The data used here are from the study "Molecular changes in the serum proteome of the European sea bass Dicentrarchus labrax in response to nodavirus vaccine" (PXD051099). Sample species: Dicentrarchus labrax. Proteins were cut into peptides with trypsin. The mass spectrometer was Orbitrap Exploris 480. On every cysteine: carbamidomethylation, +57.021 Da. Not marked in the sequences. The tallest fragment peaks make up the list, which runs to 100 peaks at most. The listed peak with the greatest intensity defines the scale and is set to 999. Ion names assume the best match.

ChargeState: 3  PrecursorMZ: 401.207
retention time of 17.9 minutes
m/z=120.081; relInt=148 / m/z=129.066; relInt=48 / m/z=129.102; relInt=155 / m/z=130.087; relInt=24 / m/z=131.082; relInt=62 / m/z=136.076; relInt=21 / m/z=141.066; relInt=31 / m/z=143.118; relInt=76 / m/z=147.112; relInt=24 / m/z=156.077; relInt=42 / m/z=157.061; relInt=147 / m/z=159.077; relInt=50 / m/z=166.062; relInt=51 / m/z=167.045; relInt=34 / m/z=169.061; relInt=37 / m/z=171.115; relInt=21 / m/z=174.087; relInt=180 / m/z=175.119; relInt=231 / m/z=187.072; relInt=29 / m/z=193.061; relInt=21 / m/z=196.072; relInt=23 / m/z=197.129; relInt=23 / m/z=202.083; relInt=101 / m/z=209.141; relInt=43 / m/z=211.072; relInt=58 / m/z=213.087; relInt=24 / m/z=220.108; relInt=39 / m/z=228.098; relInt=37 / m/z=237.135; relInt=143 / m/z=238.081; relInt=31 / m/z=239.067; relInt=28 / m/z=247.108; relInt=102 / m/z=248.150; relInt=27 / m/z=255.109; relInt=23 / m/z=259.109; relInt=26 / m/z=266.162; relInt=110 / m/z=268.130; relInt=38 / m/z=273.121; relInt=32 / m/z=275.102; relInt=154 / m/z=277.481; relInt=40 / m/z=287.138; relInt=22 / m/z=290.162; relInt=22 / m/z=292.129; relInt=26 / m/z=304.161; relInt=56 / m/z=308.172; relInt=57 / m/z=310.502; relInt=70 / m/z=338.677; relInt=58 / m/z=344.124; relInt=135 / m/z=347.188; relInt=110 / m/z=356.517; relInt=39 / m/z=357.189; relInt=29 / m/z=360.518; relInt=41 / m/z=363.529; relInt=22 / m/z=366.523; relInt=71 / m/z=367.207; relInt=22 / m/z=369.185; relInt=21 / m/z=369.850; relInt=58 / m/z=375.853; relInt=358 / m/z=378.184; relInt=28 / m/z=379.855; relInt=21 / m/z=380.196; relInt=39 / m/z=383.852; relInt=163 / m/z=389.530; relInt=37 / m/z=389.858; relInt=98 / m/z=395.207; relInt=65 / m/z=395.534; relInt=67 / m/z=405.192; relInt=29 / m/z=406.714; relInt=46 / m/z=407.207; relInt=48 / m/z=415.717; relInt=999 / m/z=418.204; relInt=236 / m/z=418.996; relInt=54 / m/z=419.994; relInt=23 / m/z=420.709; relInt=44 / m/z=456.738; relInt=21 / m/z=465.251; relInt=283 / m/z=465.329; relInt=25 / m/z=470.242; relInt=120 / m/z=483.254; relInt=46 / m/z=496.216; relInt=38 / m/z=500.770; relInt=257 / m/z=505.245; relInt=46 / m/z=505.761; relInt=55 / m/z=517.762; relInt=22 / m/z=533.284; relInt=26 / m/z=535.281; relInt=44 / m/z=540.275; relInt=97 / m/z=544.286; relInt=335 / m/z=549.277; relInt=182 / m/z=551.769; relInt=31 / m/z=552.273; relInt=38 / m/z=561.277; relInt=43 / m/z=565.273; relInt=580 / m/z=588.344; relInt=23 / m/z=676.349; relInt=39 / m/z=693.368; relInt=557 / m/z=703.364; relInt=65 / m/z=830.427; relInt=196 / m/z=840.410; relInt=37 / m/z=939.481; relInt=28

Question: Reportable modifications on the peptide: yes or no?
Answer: No, none.

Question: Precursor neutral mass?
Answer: Neutral mass: 1200.599 Da; formula: (m/z − 1.00728) × 3.

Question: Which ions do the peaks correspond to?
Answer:
175.12 y1 +R
304.16 y2 +E
418.20 y3 +N
565.27 y4 +F
693.37 y5 +K
347.19 y5 2+
830.43 y6 +H
415.72 y6 2+
465.25 y7 2+ +V
310.50 y7 3+
500.77 y8 2+ +A
544.29 y9 2+ +S
202.08 b2 +NS
273.12 b3 +A
287.14 y2-NH3
338.68 y5-NH3 2+
406.71 y6-H2O 2+
407.21 y6-NH3 2+
456.74 y7-NH3 2+
535.28 y9-H2O 2+
255.11 b3-H2O
505.25 b9-H2O 2+
174.09 a2
395.21 precursor-H2O 3+
395.53 precursor-NH3 3+
131.08 SA-CO internal
141.07 SA-H2O internal
143.12 AV-CO internal
159.08 SA internal
171.12 AV internal
209.14 VH-CO internal
237.14 VH internal
266.16 HK internal
308.17 AVH internal
120.08 imm. F

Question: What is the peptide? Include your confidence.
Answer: NSAVHKFNER [99%]